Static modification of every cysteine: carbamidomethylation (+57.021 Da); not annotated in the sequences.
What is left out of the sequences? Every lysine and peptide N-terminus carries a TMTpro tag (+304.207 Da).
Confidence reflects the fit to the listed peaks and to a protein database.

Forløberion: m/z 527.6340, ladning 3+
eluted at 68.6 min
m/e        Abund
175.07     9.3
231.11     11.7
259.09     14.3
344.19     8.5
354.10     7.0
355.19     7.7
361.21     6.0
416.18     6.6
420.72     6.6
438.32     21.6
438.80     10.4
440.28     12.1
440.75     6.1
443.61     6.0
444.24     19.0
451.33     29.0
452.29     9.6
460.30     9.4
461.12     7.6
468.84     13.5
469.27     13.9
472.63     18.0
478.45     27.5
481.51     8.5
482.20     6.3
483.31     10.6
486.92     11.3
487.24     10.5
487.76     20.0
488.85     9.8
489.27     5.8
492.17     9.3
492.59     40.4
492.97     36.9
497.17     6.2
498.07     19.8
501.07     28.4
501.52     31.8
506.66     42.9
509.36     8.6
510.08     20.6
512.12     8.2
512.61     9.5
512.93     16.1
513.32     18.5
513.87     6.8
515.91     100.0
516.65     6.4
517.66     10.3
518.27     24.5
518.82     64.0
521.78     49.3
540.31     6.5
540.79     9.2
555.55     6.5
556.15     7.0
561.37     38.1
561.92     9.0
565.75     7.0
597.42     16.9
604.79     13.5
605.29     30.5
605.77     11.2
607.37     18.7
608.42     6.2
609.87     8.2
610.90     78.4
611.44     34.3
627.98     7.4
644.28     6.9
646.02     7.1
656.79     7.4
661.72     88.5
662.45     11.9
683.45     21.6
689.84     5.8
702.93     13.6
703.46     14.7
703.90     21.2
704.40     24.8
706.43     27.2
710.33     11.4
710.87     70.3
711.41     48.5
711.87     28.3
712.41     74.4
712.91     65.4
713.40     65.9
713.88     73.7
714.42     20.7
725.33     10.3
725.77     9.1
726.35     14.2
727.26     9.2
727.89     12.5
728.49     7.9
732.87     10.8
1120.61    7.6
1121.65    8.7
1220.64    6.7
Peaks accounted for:
y1+ +R	175.07
y2+ +W	361.21
y3+ +V	460.30
y4+ +F	607.37
y5+ +V	706.43
y5++	354.10
y7++ +TE	468.84
y8++ +S	512.61
y9+ +P	1120.61
b5++	438.32
b6++ +V	487.76
b7+ +F	1121.65
b8+ +V	1220.64
b8++	610.90
b9++ +W	703.90
y2-NH3+	344.19
b2-H2O+	540.31
b1++ or y3++	231.11
p-H2O+++	521.78
y4+ iso1	608.42
Proposed sequence: RPSTEVFVWR (99%)
Theoretical neutral mass: 1579.8796 Da | Precursor mass error: +0.4 ppm | Share of listed intensity explained: 17% | Backbone bonds with an ion: 8 of 9 | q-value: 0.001 | Source protein: Putative methyltransferase (KY5_5899c, A0A291QHC0) | Location: 267-276 | Measured neutral mass: 1579.880 Da | Order not fixed by the main ion series: T4-E5

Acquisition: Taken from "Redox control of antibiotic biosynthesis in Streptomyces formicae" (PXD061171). Taxon: Streptomyces formicae. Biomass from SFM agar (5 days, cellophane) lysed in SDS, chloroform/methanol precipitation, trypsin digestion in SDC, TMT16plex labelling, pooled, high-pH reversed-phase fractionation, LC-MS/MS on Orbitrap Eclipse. Protein cleavage by trypsin. Fragment spectra were generated by CID and measured on Orbitrap Eclipse. Low-resolution MS/MS; allow 0.5 m/z on fragment masses.